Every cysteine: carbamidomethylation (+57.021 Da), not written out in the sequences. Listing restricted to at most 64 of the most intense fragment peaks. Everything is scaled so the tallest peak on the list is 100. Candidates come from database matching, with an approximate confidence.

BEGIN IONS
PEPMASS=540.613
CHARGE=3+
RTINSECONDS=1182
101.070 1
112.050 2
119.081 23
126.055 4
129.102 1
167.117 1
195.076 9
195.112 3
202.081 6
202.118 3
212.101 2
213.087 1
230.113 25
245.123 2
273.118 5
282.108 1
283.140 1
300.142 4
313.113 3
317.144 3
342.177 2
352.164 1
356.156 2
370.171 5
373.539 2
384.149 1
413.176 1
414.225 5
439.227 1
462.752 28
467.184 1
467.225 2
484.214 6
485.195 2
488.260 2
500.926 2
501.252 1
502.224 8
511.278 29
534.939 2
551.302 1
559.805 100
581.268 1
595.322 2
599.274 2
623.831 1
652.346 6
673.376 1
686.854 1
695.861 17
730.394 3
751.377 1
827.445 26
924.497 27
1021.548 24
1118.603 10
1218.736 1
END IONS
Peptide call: TQSGGAPPPPGGKQQGR - almost certain
Molecular formula: C67H110N24O23; Calculated mass: 1618.8176 Da; Matched intensity: 84%; Cleavages seen: 11 of 16; Observed mass: 1618.817 Da; Order not shown by the fragments: T1-Q2, G12-K13, Q14-R17
Identified fragments: 101.07 -> Imm-Q, 167.12 -> internal-PP-CO, 195.11 -> internal-PP, 202.08 -> internal-SGG, 202.12 -> a2, 212.10 -> b2-H2O, 213.09 -> b2-NH3, 230.11 -> b2, 273.12 -> internal-QSG, 283.14 -> internal-GGAP, 317.14 -> b3, 356.16 -> b4-H2O, 413.18 -> b5-H2O, 414.23 -> y8^2, 462.75 -> y9^2, 484.21 -> b6-H2O, 485.20 -> b6-NH3, 488.26 -> y4, 502.22 -> b6, 511.28 -> y10^2, 534.94 -> prec-NH3^3, 559.81 -> y11^2, 581.27 -> b7-H2O, 595.32 -> y12^2, 599.27 -> b7, 623.83 -> y13^2, 652.35 -> y14^2, 673.38 -> y6, 686.85 -> y15-H2O^2, 695.86 -> y15^2, 730.39 -> y7, 751.38 -> y16-NH3^2, 827.45 -> y8, 924.50 -> y9, 1021.55 -> y10, 1118.60 -> y11

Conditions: Species sampled: Homo sapiens. Which fragmentation method? HCD.